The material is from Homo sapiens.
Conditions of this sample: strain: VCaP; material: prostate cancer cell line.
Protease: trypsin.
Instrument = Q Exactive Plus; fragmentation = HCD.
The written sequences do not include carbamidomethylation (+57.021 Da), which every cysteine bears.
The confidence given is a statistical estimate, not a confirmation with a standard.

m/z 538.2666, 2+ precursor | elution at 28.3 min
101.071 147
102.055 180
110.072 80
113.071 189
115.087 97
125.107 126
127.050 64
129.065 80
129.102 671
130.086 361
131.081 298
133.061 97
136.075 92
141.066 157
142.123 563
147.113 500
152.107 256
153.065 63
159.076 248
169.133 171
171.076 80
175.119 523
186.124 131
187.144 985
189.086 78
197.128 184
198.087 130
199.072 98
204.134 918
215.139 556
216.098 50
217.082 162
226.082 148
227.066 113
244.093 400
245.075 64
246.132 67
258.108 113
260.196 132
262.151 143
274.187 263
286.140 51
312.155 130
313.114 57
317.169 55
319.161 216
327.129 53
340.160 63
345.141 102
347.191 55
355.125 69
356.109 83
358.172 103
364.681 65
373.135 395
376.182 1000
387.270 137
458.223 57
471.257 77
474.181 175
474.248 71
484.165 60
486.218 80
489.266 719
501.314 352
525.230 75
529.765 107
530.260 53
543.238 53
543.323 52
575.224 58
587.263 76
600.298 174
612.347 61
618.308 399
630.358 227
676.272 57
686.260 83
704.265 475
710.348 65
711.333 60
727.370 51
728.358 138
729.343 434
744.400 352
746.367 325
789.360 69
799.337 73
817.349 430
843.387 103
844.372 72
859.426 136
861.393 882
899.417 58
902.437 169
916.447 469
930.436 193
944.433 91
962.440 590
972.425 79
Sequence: LTDQEIGDGK
Match probability: 0.99
Theoretical neutral mass: 1074.5193 Da
Intensity explained: 58%
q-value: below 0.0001
Protein: Brefeldin A-inhibited guanine nucleotide-exchange protein 2 (ARFGEF2, Q9Y6D5)
Organism: Homo sapiens
Identified fragments: y1+ at 147.11, y2+ at 204.13, y3+ at 319.16, y4+ at 376.18, y5+ at 489.27, y6+ at 618.31, y7+ at 746.37, y8+ at 861.39, y9+ at 962.44, b2+ at 215.14, b4+ at 458.22, b5+ at 587.26, y1-H2O+ at 129.10, y1-NH3+ at 130.09, y2-H2O+ at 186.12, y4-H2O+ at 358.17, y5-H2O+ at 471.26, y6-H2O+ at 600.30, y7-H2O+ at 728.36, y7-NH3+ at 729.34, y7-H2O++ at 364.68, y8-H2O+ at 843.39, y8-NH3+ at 844.37, y9-H2O+ at 944.43, b2-H2O+ at 197.13, b3-H2O+ at 312.16, a2+ at 187.14, TD-CO internal at 189.09, TD-H2O internal at 199.07, DQ-CO internal at 216.10, TD internal at 217.08, DQ internal at 244.09, QE internal at 258.11, IGD internal at 286.14, TDQ-H2O internal at 327.13, TDQ internal at 345.14, DQE-H2O internal at 355.13, DQE internal at 373.14, TDQE internal at 474.18, DQEI internal at 486.22, imm. Q at 101.07, imm. E at 102.06